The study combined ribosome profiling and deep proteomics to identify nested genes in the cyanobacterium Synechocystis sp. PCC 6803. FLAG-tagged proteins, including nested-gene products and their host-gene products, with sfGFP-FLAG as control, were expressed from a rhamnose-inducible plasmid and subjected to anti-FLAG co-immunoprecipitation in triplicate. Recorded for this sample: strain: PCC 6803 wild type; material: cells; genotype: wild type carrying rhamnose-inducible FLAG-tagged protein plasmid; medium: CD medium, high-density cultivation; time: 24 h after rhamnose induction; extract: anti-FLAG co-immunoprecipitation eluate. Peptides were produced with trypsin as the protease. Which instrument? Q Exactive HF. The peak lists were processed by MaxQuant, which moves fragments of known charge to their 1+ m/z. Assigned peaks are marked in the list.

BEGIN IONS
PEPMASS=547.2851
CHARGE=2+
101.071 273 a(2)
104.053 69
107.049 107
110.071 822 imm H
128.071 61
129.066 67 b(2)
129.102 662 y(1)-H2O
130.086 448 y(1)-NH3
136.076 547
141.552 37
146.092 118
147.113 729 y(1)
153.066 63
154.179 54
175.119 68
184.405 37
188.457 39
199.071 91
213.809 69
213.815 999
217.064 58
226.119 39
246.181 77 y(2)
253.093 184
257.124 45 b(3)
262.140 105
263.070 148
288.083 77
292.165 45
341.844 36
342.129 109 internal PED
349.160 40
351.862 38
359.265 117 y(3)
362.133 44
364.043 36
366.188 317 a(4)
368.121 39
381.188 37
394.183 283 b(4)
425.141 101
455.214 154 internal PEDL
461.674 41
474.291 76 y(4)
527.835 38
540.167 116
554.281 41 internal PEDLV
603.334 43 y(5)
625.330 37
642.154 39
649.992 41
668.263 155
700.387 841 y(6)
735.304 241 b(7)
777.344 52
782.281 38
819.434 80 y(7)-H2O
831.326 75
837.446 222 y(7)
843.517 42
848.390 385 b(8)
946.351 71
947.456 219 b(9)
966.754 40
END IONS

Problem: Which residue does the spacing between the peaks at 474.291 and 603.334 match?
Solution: The distance between the peaks is 129.043, which fits the residue mass of glutamate (E), 129.043.

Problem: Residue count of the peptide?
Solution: The peptide has 10 residues.

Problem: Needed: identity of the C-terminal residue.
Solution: Lysine [K].

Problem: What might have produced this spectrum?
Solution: AGQHPEDLVK
Confidence: 99%
Runners-up: none close

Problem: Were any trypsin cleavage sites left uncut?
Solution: No.